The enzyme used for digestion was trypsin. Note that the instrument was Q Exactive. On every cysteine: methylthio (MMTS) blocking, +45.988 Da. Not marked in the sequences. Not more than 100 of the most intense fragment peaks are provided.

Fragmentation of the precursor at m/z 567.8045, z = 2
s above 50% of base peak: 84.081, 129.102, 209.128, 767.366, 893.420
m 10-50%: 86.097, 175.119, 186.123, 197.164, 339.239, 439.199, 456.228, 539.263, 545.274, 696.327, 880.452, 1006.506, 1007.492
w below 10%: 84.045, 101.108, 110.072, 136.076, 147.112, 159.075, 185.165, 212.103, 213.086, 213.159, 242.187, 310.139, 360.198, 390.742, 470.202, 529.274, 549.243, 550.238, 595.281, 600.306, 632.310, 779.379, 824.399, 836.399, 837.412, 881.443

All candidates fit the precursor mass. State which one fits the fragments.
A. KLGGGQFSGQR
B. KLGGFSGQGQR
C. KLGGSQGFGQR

Option B. Looking at matched b and y ions, we get 7 for A, 9 for B and 7 for C.

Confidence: high, 99%
Peak identities: 175.119 y1 +R | 360.198 y3 +GQ | 545.274 y5 +GQ | 632.310 y6 +S | 779.379 y7 +F | 836.399 y8 +G | 893.420 y9 +G | 1006.506 y10 +L | 242.187 b2 +KL | 101.108 a1 | 84.045 immonium Q-NH3 | 84.081 immonium K-NH3 | 86.097 immonium L/I